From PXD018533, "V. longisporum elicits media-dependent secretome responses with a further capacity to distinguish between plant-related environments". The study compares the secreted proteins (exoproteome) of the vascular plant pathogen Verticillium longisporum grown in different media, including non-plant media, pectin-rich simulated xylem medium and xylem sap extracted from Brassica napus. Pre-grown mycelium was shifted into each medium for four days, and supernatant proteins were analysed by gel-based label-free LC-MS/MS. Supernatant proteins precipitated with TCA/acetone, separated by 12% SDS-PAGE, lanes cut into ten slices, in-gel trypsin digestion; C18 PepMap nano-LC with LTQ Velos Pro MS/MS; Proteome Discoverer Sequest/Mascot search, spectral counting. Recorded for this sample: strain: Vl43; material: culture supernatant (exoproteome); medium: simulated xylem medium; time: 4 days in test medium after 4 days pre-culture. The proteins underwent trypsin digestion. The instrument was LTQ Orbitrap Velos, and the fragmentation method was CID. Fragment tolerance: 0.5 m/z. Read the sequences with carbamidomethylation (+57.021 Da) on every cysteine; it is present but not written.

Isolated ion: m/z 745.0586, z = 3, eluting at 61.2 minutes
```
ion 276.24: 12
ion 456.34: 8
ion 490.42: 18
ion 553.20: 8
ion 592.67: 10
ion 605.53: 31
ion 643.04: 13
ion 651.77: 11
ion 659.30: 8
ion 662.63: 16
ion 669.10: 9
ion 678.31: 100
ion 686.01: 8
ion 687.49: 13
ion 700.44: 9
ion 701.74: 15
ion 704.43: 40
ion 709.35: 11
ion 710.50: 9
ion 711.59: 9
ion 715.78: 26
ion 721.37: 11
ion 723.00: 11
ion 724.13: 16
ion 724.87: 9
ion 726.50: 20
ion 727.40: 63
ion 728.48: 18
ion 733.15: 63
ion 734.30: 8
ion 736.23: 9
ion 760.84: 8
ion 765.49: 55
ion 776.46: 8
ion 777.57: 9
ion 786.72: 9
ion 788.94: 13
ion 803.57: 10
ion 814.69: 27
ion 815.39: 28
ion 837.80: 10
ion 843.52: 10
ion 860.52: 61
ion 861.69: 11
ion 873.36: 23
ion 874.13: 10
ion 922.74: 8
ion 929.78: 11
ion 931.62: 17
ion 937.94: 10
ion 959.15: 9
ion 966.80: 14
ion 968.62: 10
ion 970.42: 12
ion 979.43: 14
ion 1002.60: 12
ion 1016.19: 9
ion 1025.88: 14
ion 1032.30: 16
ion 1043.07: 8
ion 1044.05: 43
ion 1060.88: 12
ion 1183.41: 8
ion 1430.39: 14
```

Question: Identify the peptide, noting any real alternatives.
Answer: IALTFDDGPGTLTAGVVDTLEK
Conf.: 99%

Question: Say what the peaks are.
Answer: [(276.24, "y2"), (490.42, "y4"), (605.53, "y5"), (643.04, "b13-H2O^2"), (678.31, "b14-H2O^2"), (687.49, "b14^2 or y6-NH3"), (704.43, "y6"), (715.78, "b15^2"), (765.49, "b16^2"), (776.46, "b7"), (803.57, "y7"), (815.39, "b8-H2O or b17^2"), (843.52, "y8-NH3"), (860.52, "y8"), (861.69, "y8+i"), (931.62, "y9"), (968.62, "y19^2"), (979.43, "b20^2"), (1016.19, "y20-H2O^2"), (1044.05, "b21^2"), (1060.88, "y21^2")]

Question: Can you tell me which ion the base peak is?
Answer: m/z 678.31, ion b14-H2O^2, the first 14 residues (IALTFDDGPGTLTA), charge 2+ after loss of water.

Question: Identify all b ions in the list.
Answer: b7, b15, b16, b20 and b21.

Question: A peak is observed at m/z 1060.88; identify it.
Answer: The ion y21^2 gives the peak at m/z 1060.88; it corresponds to the last 21 residues (ALTFDDGPGTLTAGVVDTLEK), charge 2+.

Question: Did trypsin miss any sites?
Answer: None were missed.